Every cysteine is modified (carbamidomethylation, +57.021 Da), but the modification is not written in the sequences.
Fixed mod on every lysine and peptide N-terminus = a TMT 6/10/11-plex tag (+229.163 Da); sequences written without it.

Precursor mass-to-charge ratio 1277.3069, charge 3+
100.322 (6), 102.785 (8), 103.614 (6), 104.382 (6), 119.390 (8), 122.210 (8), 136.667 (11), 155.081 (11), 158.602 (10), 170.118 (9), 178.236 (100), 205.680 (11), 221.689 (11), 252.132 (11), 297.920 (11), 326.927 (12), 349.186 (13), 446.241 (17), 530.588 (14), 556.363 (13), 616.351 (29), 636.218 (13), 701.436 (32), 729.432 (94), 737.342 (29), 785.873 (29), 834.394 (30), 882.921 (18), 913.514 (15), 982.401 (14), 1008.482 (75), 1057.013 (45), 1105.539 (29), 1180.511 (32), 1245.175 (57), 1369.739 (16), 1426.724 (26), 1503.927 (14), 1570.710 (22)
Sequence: ELSGLPSGPSAGSGPPPPPPGPPPPPVPTSSGSDESASR, 90%
Mods: only the fixed ones
Molecular formula: C164[13C]4H262N43[15N]O58
Precursor error: -0.5 ppm
Share of listed intensity explained: 62%
Cleavages seen: 13 of 38
Protein match: Adenylyl cyclase-associated protein (CAP1, A0ABI8AJ08)
Position in protein: 220-258
Species: Felis catus
Observed mass: 3828.899 Da
Residues whose order the peaks leave open: E1-G4, P6-S7, G8-G14, P19-G21, P25-V27, P28-T29, S30-R39
Peak identities:
internal-GP	155.081
internal-GPP	252.132
internal-GPPP	349.186
internal-PPPPG	446.241
b4	616.351
a5	701.436
b5	729.432
y15^2+	737.342
y16^2+	785.873
y17^2+	834.394
y18^2+	882.921
b7	913.514
y10	982.401
y21^2+	1008.482
y22^2+	1057.013
y23^2+	1105.539
y12	1180.511
b14	1426.724
y16	1570.710

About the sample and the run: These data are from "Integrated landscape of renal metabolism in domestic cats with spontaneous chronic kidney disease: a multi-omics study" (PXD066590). Sample: Felis catus. Cleaved with trypsin. These spectra were measured on Orbitrap Fusion Lumos.